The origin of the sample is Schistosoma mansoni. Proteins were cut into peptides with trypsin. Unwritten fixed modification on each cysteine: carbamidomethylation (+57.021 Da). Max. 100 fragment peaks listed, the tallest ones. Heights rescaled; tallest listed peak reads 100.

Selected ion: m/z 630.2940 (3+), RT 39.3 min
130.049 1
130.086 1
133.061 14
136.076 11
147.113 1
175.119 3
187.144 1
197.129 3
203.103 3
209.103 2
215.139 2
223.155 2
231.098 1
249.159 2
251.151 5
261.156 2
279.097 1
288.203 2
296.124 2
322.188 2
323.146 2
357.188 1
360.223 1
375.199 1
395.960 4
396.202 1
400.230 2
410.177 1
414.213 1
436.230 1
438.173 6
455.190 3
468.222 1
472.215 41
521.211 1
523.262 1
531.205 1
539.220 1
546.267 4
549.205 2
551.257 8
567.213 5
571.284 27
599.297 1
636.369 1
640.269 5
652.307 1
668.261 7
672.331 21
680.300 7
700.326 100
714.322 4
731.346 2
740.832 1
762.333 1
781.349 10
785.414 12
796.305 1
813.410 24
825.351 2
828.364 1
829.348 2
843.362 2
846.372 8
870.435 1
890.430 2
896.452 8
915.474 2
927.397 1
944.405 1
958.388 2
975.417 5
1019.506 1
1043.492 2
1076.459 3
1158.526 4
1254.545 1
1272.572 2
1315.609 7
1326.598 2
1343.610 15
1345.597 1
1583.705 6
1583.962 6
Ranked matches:
#1 RAEDVELTEDNAHLYN	almost certain, 99%
PTMs: none
Molecular formula: C79H121N23O31
Theoretical neutral mass: 1887.8599 Da
Precursor error: +0.2 ppm
Share of listed intensity explained: 77%
Cleavages seen: 13 of 15
Protein: ATP synthase subunit epsilon, mitochondrial (A0A5K4F785)
Protein positions: 61-76
Neutral mass: 1887.860 Da
Stretches of unproven order: R1-E3
Peak annotations: y1 at 133.061; Imm-Y at 136.076; int(LT-CO) at 187.144; int(LT-H2O) at 197.129; int(TE-CO) at 203.103; int(AH) at 209.103; int(LT) at 215.139; int(HL-CO) at 223.155; int(TE) at 231.098; int(HL) at 251.151; y2-NH3 at 279.097; y2 at 296.124; int(AHL) at 322.188; int(NAH) at 323.146; b3 at 357.188; int(HLY) at 414.213; int(NAHL) at 436.230; int(DNAH) at 438.173; b4-NH3 at 455.190; b4 at 472.215; y4 at 546.267; b5 at 571.284; a6 at 672.331; b6 at 700.326; y6-NH3 at 714.322; y6 at 731.346; b13++ at 740.832; a7 at 785.414; b7 at 813.410; y7-H2O at 828.364; y7-NH3 at 829.348; y7 at 846.372; b8-H2O at 896.452; y8-NH3 at 958.388; y8 at 975.417; b9 at 1043.492; y9 at 1076.459; b10 at 1158.526; b11 at 1272.572; a12 at 1315.609; b12 at 1343.610